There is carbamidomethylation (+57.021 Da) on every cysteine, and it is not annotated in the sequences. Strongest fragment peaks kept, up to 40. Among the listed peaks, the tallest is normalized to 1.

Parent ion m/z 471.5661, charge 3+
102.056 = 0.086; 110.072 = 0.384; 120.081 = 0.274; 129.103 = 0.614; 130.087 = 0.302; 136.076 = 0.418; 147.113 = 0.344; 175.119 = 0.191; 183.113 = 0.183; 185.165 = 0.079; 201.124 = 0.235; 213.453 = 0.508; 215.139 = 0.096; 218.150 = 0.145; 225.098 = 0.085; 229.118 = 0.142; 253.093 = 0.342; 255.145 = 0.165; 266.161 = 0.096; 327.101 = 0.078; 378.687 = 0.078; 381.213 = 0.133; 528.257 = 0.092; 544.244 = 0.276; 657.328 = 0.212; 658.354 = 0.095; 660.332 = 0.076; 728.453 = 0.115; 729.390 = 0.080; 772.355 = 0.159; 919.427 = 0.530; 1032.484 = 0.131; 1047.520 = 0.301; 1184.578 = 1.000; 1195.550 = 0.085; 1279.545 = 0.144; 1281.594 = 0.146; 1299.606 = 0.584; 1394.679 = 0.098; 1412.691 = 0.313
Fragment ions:
147.113	y1
218.150	y2
381.213	y3
544.244	y4
657.328	y5
772.355	y6
919.427	y7
1047.520	y8
1184.578	y9
1299.606	y10
229.118	b2
378.687	b6^2+
1032.484	b8
1195.550	b9
129.103	y1-H2O
130.087	y1-NH3
1281.594	y10-H2O
201.124	a2
1412.691	parent
225.098	int DH-CO
253.093	int DH
266.161	int HK
327.101	int M[Dioxidation]Y
528.257	int DHKF
110.072	immonium H
120.081	immonium F
136.076	immonium Y
Putative peptide: LDHKFDLM[Dioxidation]YAK 90%
Mods: dioxidation on M8
Elemental formula: C64H97N15O19S
Calculated monoisotopic mass: 1411.6806 Da
Matched intensity: 80%
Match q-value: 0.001
Observed mass: 1411.676 Da

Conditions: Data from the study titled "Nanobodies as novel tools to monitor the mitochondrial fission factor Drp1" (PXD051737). The sample is from Homo sapiens. The sample: strain: HEK293; material: cell lysate pull-down (bound fraction); extract: nanotrap immunoprecipitation. Digestion enzyme: trypsin. The instrument was Q Exactive HF. Peaks come from MaxQuant's processed lists, in which most multiply charged fragments are given as 1+.